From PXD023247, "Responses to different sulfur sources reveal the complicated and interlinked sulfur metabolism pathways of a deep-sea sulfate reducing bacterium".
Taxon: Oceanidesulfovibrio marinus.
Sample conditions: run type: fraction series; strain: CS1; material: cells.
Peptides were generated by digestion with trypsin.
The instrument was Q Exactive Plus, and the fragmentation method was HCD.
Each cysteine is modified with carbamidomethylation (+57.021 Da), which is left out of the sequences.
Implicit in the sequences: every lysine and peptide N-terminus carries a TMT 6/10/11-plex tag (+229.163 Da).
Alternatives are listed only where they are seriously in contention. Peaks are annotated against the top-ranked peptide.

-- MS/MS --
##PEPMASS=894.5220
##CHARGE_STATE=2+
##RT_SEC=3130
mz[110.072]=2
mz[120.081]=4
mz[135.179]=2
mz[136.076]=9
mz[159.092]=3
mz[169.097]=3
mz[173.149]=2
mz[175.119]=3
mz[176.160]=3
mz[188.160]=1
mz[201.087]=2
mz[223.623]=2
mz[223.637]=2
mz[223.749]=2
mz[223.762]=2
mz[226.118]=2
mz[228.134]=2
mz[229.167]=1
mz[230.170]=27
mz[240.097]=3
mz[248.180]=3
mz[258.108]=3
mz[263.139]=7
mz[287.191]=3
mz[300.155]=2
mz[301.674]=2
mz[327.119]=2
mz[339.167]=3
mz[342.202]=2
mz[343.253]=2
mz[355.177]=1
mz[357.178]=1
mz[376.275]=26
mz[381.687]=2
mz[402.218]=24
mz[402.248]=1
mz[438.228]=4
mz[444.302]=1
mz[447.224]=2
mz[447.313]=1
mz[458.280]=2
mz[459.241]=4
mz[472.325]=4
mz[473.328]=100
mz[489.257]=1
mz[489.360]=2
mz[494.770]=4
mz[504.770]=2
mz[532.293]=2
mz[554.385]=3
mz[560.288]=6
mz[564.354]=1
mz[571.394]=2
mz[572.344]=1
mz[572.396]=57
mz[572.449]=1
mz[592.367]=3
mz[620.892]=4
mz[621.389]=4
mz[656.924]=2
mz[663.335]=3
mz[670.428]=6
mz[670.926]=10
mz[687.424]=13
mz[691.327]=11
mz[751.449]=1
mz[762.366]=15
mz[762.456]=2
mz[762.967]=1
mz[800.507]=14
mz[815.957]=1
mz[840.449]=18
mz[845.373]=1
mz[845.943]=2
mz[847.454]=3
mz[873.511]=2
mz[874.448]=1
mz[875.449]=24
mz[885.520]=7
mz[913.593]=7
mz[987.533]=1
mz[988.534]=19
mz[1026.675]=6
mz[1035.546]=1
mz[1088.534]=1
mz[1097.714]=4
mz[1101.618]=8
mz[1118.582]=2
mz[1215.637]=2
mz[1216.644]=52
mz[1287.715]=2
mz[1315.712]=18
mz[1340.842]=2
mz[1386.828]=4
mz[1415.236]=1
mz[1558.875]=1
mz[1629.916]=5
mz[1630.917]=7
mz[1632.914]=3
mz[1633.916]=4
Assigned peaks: 230.170 = intact tag | 287.191 = b1 | 342.202 = internal ILD | 376.275 = y1 | 402.218 = b2 | 459.241 = b3 | 473.328 = y2 | 532.293 = a4 | 554.385 = y3-H2O | 560.288 = b4 | 572.396 = y3 | 663.335 = a5 | 687.424 = y4 | 691.327 = b5 | 762.366 = b6 | 800.507 = y5 | 847.454 = a7 | 875.449 = b7 | 885.520 = parent-H2O(2+) | 913.593 = y6 | 988.534 = b8 | 1026.675 = y7 | 1097.714 = y8 | 1101.618 = b9 | 1216.644 = b10 | 1287.715 = a11 | 1315.712 = b11 | 1386.828 = y11
Candidates, best first:
1) GDGTMALILDVPK: 0.99
Modified residues: only the fixed ones | Molecular formula: C74[13C]8H140N16[15N]2O23S | Theoretical neutral mass: 1787.0269 Da | Mass error: +1.5 ppm | Explained intensity: 70% | Stretches of unproven order: none